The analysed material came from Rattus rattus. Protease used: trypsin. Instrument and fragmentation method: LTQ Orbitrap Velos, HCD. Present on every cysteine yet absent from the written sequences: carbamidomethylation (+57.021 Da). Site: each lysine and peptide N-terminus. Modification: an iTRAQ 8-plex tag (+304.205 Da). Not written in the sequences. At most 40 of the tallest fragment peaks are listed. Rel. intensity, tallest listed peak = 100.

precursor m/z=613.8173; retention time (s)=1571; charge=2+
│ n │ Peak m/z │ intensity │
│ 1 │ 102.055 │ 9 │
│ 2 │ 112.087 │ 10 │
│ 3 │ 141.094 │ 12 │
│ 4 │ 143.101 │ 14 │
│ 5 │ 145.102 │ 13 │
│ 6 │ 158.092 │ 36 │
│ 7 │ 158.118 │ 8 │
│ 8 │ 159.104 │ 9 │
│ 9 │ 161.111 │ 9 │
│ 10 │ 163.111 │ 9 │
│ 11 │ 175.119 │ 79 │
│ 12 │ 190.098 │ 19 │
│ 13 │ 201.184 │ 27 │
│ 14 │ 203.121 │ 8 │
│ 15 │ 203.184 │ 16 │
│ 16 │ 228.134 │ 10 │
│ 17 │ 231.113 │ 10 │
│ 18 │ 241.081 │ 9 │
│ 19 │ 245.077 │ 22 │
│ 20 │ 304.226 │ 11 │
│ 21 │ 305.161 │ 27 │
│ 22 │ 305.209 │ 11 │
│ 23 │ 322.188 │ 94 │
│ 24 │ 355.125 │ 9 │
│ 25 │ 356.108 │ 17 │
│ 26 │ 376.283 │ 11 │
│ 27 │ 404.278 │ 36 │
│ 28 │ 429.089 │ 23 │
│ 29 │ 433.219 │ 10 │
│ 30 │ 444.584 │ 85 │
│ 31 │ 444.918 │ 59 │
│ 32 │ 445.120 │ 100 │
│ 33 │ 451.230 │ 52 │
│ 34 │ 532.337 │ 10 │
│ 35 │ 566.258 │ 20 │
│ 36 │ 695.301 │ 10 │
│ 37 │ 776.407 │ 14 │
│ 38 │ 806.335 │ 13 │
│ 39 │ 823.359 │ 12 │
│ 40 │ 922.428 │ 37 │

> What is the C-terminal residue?
The residue is arginine (R).

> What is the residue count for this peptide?
The peptide is 7 residues long.

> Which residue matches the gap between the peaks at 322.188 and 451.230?
They sit 129.042 apart, and that matches glutamate (E) (residue mass 129.043).

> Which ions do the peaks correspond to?
102.055 imm. E, 112.087 imm. R-NH3, 158.092 y1-NH3, 175.119 y1, 245.077 int ED, 305.161 y2-NH3, 305.209 whole tag, 322.188 y2, 376.283 a1, 404.278 b1, 433.219 y3-H2O, 451.230 y3, 532.337 b2, 566.258 y4, 695.301 y5, 776.407 b4, 806.335 y6-NH3, 823.359 y6

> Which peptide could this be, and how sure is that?
VQEDEFR
ID confidence: 99%

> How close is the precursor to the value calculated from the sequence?
The calculated value is m/z 613.8196, and the resulting error is -3.7 ppm.

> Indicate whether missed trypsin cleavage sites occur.
It has none.

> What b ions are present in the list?
b1, b2 and b4.